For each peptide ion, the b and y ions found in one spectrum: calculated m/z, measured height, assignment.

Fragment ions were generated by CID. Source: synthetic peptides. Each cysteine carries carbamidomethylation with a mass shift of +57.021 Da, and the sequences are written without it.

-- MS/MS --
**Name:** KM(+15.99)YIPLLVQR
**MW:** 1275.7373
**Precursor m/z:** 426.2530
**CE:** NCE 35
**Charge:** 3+
mz | rel. int. | annotation
402.246 | 100 | y3
515.330 | 71 | y4
325.173 | 64 | b5++
762.422 | 51 | b6
438.257 | 45 | b7++
439.201 | 39 | b3
552.285 | 37 | b4
303.178 | 35 | y2
363.237 | 32 | y6++
258.169 | 32 | y4++
381.715 | 26 | b6++
487.791 | 18 | b8++
201.627 | 11 | y3++
875.506 | 10 | b7
628.414 | 7 | y5
725.467 | 4 | y6
419.779 | 3 | y7++
649.338 | 3 | b5
175.119 | 3 | y1
551.820 | 1 | b9++
501.311 | 1 | y8++
276.138 | 1 | b2
220.104 | 1 | b3++
152.092 | 1 | y2++
974.574 | 1 | b8
138.572 | 1 | b2++

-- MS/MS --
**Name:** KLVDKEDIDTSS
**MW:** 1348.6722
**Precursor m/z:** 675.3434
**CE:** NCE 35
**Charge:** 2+
mz | rel. int. | annotation
622.822 | 100 | b11++
941.530 | 73 | b8
1056.557 | 67 | b9
579.306 | 57 | b10++
1108.500 | 48 | y10
456.282 | 42 | b4
828.446 | 40 | b7
1221.584 | 40 | y11
528.782 | 39 | b9++
894.405 | 39 | y8
1009.432 | 27 | y9
341.255 | 22 | b3
1157.605 | 16 | b10
584.377 | 15 | b5
713.419 | 13 | b6
522.241 | 10 | y5
294.130 | 9 | y3
409.157 | 8 | y4
471.269 | 6 | b8++
242.186 | 6 | b2
766.310 | 4 | y7
414.727 | 4 | b7++
611.296 | 4 | y11++
637.268 | 3 | y6
193.082 | 2 | y2
357.213 | 2 | b6++
1244.637 | 1 | b11
447.706 | 1 | y8++

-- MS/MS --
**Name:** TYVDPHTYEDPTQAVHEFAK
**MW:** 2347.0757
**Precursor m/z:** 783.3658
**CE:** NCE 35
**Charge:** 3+
mz | rel. int. | annotation
935.442 | 100 | y16++
1042.490 | 37 | y18++
564.296 | 29 | y10++
774.336 | 16 | b13++
992.955 | 16 | y17++
1221.506 | 14 | b10
886.916 | 10 | y15++
631.320 | 9 | y5
801.425 | 9 | y7
818.386 | 9 | y14++
1101.492 | 9 | b19++
730.388 | 8 | y6
767.862 | 8 | y13++
265.118 | 7 | b2
1127.584 | 6 | y10
927.918 | 6 | b16++
479.214 | 6 | b4
621.809 | 5 | y11++
929.484 | 5 | y8
357.166 | 5 | b6++
1065.974 | 4 | b18++
809.855 | 4 | b14++
611.257 | 4 | b10++
710.307 | 3 | b12++
713.325 | 3 | b6
686.331 | 3 | y12++
494.261 | 3 | y4
365.218 | 3 | y3
515.769 | 3 | y9++
489.222 | 3 | b8++
1106.479 | 2 | b9
814.373 | 2 | b7
1030.532 | 2 | y9
364.187 | 2 | b3
859.389 | 2 | b15++
553.743 | 2 | b9++
576.266 | 2 | b5
977.436 | 2 | b8
316.164 | 1 | y5++
1242.611 | 1 | y11
465.246 | 1 | y8++
1419.606 | 1 | b12
401.216 | 1 | y7++
1371.654 | 1 | y12
1635.765 | 1 | y14
1534.717 | 1 | y13
1618.702 | 1 | b14
1318.559 | 1 | b11
1717.770 | 1 | b15
1547.665 | 1 | b13
1772.824 | 1 | y15

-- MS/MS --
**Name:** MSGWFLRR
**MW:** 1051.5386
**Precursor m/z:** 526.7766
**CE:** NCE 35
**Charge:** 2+
mz | rel. int. | annotation
878.434 | 100 | b7
175.119 | 44 | y1
417.740 | 43 | y6++
461.256 | 33 | y7++
591.373 | 24 | y4
444.304 | 18 | y3
389.230 | 18 | y5++
462.181 | 14 | b4
219.080 | 13 | b2
331.220 | 11 | y2
276.101 | 10 | b3
296.190 | 8 | y4++
777.452 | 7 | y5
834.473 | 5 | y6
609.249 | 5 | b5
722.333 | 4 | b6
921.505 | 3 | y7

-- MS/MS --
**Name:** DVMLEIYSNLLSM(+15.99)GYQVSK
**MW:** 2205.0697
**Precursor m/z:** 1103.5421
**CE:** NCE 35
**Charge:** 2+
mz | rel. int. | annotation
915.424 | 100 | y8
1972.939 | 62 | b17
1178.576 | 52 | b10
1291.660 | 51 | b11
1028.508 | 48 | y9
681.357 | 42 | y6
1745.812 | 39 | b15
1342.667 | 33 | y12
828.392 | 32 | y7
1505.730 | 31 | y13
1873.871 | 26 | b16
1255.635 | 24 | y11
1525.728 | 21 | b13
461.272 | 21 | y4
701.354 | 15 | b6
864.417 | 13 | b7
1378.692 | 12 | b12
1141.592 | 11 | y10
951.449 | 10 | b8
1618.815 | 10 | y14
588.270 | 8 | b5
996.494 | 8 | y17++
1065.492 | 8 | b9
930.974 | 8 | y16++
1582.749 | 8 | b14
1747.857 | 7 | y15
624.335 | 7 | y5
333.213 | 5 | y3
459.227 | 4 | b4
753.369 | 4 | y13++
874.432 | 2 | y15++
1860.941 | 2 | y16
346.143 | 1 | b3
571.300 | 1 | y10++
628.321 | 1 | y11++
514.758 | 1 | y9++

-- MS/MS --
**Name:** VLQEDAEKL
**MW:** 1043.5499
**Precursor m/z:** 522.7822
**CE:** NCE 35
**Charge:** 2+
mz | rel. int. | annotation
832.405 | 100 | y7
457.235 | 84 | b8++
416.706 | 48 | y7++
704.346 | 46 | y6
785.368 | 36 | b7
213.160 | 30 | b2
913.463 | 20 | b8
260.197 | 15 | y2
473.248 | 15 | y8++
341.218 | 15 | b3
575.304 | 15 | y5
460.277 | 8 | y4
470.261 | 8 | b4
945.489 | 8 | y8
389.239 | 7 | y3
656.325 | 6 | b6
585.288 | 5 | b5
352.677 | 1 | y6++
288.155 | 1 | y5++

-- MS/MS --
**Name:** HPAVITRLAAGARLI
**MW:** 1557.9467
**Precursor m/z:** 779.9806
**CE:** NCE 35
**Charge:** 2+
mz | rel. int. | annotation
657.891 | 100 | b13++
714.433 | 89 | b14++
711.451 | 86 | y14++
662.925 | 35 | y13++
600.383 | 22 | y6
671.420 | 20 | y7
235.119 | 17 | b2
784.504 | 12 | y8
529.346 | 12 | y5
959.578 | 9 | b9
619.356 | 9 | b6
1324.842 | 8 | y13
1030.616 | 8 | b10
518.309 | 7 | b5
1158.674 | 7 | b12
579.841 | 6 | b12++
405.224 | 6 | b4
472.324 | 5 | y4
1041.653 | 5 | y10
1253.805 | 4 | y12
1154.737 | 4 | y11
401.287 | 4 | y3
888.541 | 4 | b8
1087.637 | 3 | b11
940.605 | 3 | y9
544.322 | 3 | b11++
1421.895 | 2 | y14
521.330 | 2 | y10++
306.156 | 2 | b3
388.232 | 2 | b7++
245.186 | 2 | y2
480.293 | 2 | b9++
336.214 | 1 | y7++

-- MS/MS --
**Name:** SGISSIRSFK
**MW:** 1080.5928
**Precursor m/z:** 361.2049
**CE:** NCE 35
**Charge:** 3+
mz | rel. int. | annotation
412.735 | 100 | y7++
469.277 | 82 | y8++
497.788 | 27 | y9++
145.061 | 9 | b2
258.145 | 6 | b3
369.219 | 5 | y6++
345.177 | 1 | b4
147.113 | 1 | y1
191.110 | 1 | y3++
394.717 | 1 | b8++
381.213 | 1 | y3
737.430 | 1 | y6
269.161 | 1 | y4++
294.181 | 1 | y2
824.462 | 1 | y7
537.314 | 1 | y4
432.209 | 1 | b5
650.398 | 1 | y5
701.394 | 1 | b7
788.426 | 1 | b8

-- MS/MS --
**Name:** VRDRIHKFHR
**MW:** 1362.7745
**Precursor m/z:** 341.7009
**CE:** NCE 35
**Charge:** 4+
mz | rel. int. | annotation
397.228 | 100 | b9+++
264.156 | 50 | b4++
302.519 | 42 | b7+++
389.228 | 36 | b6++
175.119 | 33 | y1
312.178 | 30 | y2
351.542 | 27 | b8+++
459.246 | 24 | y3
331.867 | 21 | y7+++
453.275 | 20 | b7++
294.174 | 17 | y4++
230.127 | 14 | y3++
371.204 | 8 | b3
156.593 | 5 | y2++
370.209 | 4 | y8+++
320.698 | 4 | b5++
419.246 | 3 | y6++
256.177 | 2 | b2
587.341 | 2 | y4
362.704 | 2 | y5++
422.243 | 2 | y9+++
242.138 | 2 | y5+++
526.809 | 1 | b8++
527.305 | 1 | b4
279.833 | 1 | y6+++
186.106 | 1 | b3++
640.389 | 1 | b5
497.296 | 1 | y7++
153.754 | 1 | y3+++
632.860 | 1 | y9++
595.339 | 1 | b9++

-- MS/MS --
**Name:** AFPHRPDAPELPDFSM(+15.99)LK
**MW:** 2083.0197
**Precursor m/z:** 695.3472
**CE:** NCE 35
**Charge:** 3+
mz | rel. int. | annotation
933.464 | 100 | y16++
616.315 | 53 | b11++
853.412 | 49 | y7
427.210 | 32 | y7++
559.773 | 16 | b10++
596.800 | 14 | y10++
816.409 | 11 | y14++
884.938 | 10 | y15++
722.354 | 9 | b13++
641.333 | 8 | y5
892.442 | 7 | b8
1231.622 | 6 | b11
966.496 | 5 | y8
756.360 | 5 | y6
609.326 | 5 | b5
738.358 | 5 | y13++
483.752 | 4 | y8++
1263.629 | 3 | y11
494.264 | 3 | y4
411.206 | 3 | b7++
821.405 | 2 | b7
1118.538 | 2 | b10
632.318 | 2 | y11++
446.725 | 2 | b8++
219.113 | 2 | b2
912.922 | 2 | b16++
495.251 | 2 | b9++
664.841 | 2 | b12++
969.464 | 2 | b17++
706.378 | 2 | b6
453.224 | 2 | b4
795.889 | 1 | b14++
1192.592 | 1 | y10
1095.539 | 1 | y9
839.405 | 1 | b15++
227.116 | 1 | b4++
689.832 | 1 | y12++
407.232 | 1 | y3
1006.999 | 1 | y17++
316.166 | 1 | b3
204.120 | 1 | y3++
989.495 | 1 | b9
260.197 | 1 | y2
378.683 | 1 | y6++
247.636 | 1 | y4++
321.170 | 1 | y5++
305.166 | 1 | b5++
1443.702 | 1 | b13

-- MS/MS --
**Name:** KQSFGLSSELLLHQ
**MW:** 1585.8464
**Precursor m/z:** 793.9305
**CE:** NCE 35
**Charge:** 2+
mz | rel. int. | annotation
720.896 | 100 | b13++
1303.726 | 40 | b12
729.883 | 26 | y13++
926.494 | 20 | y8
1330.700 | 20 | y12
1190.642 | 17 | b11
1096.600 | 16 | y10
752.430 | 14 | y6
661.367 | 14 | b6
748.399 | 14 | b7
1440.785 | 14 | b13
1077.557 | 12 | b10
284.135 | 11 | y2
623.388 | 10 | y5
397.219 | 10 | y3
839.462 | 8 | y7
1243.668 | 8 | y11
1039.578 | 6 | y9
652.366 | 6 | b12++
510.303 | 6 | y4
964.473 | 6 | b9
548.283 | 5 | b5
835.431 | 3 | b8
491.261 | 3 | b4
622.338 | 3 | y11++
1458.759 | 3 | y13
420.235 | 2 | y7++
520.293 | 2 | y9++
344.193 | 2 | b3
595.824 | 2 | b11++
539.282 | 2 | b10++
418.219 | 2 | b8++
257.161 | 1 | b2

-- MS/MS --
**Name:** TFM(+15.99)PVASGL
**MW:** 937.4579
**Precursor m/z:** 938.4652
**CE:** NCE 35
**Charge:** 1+
mz | rel. int. | annotation
543.314 | 100 | y6
663.317 | 50 | b6
750.349 | 41 | b7
690.349 | 34 | y7
592.280 | 29 | b5
807.371 | 22 | b8
396.159 | 4 | b3
347.193 | 2 | y4
446.261 | 1 | y5
493.212 | 1 | b4
837.417 | 1 | y8
276.155 | 1 | y3